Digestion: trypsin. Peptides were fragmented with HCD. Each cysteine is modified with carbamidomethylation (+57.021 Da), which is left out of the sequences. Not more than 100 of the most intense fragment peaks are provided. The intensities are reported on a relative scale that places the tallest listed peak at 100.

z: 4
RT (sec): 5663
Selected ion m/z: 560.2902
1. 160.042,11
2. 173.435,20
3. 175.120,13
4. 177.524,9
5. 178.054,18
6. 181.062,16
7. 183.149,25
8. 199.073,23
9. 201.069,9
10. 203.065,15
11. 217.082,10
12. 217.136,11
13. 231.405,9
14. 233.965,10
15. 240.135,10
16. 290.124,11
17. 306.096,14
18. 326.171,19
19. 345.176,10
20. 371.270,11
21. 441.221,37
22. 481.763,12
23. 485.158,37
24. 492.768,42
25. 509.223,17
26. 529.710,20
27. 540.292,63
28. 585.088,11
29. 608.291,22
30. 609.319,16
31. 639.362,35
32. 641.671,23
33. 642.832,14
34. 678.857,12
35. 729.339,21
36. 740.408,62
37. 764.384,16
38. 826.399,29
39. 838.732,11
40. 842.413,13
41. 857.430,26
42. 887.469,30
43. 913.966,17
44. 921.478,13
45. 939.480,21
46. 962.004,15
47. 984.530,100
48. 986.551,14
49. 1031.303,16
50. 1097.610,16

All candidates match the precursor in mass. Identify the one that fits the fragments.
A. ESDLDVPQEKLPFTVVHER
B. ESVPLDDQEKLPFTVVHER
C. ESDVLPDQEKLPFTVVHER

Selected: B, ESVPLDDQEKLPFTVVHER.

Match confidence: firm
Assignments:
* 175.120 = y1
* 199.073 = b2-H2O
* 217.082 = b2
* 326.171 = int. PLD
* 441.221 = y3
* 492.768 = y8++
* 540.292 = y4
* 609.319 = y15+++
* 639.362 = y5
* 641.671 = y16+++
* 740.408 = y6
* 887.469 = y7
* 962.004 = y16++
* 984.530 = y8
* 1097.610 = y9